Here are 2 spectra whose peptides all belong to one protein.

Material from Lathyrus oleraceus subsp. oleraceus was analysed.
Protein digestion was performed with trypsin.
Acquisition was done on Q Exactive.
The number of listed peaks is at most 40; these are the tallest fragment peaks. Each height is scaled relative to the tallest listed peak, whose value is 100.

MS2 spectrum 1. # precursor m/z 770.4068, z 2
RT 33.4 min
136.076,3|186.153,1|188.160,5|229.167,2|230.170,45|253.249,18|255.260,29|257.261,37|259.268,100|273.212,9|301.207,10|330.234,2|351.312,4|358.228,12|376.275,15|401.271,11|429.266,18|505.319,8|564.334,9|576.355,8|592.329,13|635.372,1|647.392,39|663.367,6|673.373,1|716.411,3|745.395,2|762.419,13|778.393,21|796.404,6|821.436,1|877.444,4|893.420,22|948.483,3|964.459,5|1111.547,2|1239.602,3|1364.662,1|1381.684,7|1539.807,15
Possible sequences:
1. [TMT6plex]-AGAYADN[Deamidated]AAEK[TMT6plex] - very high, 99%
Interpreted peaks:
136.076,3 Imm-Y|186.153,1 ?|188.160,5 ?|229.167,2 ?|230.170,45 cleaved tag|253.249,18 ?|255.260,29 ?|257.261,37 ?|259.268,100 ?|273.212,9 a1|301.207,10 b1|330.234,2 a2|351.312,4 ?|358.228,12 b2|376.275,15 y1|401.271,11 a3|429.266,18 b3|505.319,8 y2|564.334,9 a4|576.355,8 y3|592.329,13 b4|635.372,1 a5|647.392,39 y4|663.367,6 b5|673.373,1 ?|716.411,3 ?|745.395,2 y5-17|762.419,13 y5|778.393,21 b6|796.404,6 ?|821.436,1 ?|877.444,4 y6|893.420,22 b7|948.483,3 y7|964.459,5 b8|1111.547,2 y8|1239.602,3 y10|1364.662,1 ?|1381.684,7 ?|1539.807,15 p

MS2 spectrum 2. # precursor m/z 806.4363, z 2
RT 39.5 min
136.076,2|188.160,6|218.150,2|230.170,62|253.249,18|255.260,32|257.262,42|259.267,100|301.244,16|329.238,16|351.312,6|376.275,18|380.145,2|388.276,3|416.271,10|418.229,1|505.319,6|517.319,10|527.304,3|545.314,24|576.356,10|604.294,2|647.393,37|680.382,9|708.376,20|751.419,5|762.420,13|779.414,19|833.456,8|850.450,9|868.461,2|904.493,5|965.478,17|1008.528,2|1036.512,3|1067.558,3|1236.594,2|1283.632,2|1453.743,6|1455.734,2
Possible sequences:
1. [TMT6plex]-VSEYAAN[Deamidated]AAEK[TMT6plex] - very high, 99%
Interpreted peaks:
136.076,2 Imm-Y|188.160,6 ?|218.150,2 ?|230.170,62 cleaved tag|253.249,18 ?|255.260,32 ?|257.262,42 ?|259.267,100 ?|301.244,16 a1|329.238,16 b1|351.312,6 ?|376.275,18 y1|380.145,2 SEY internal|388.276,3 a2|416.271,10 b2|418.229,1 ?|505.319,6 y2|517.319,10 a3|527.304,3 b3-18|545.314,24 b3|576.356,10 y3|604.294,2 ?|647.393,37 y4|680.382,9 a4|708.376,20 b4|751.419,5 a5|762.420,13 y5|779.414,19 b5|833.456,8 y6|850.450,9 b6|868.461,2 ?|904.493,5 y7|965.478,17 b7|1008.528,2 ?|1036.512,3 b8|1067.558,3 y8|1236.594,2 b10|1283.632,2 y10|1453.743,6 ?|1455.734,2 ?

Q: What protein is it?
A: Late embryogenesis abundant protein ECP63-like domain-containing protein (KIW84_031478, A0A9D4XRX4, Pisum sativum).

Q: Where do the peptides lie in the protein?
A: AGAYADNAAEK (146-156), VSEYAANAAEK (209-219).

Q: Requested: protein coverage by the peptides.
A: 5% (22 of 426 residues).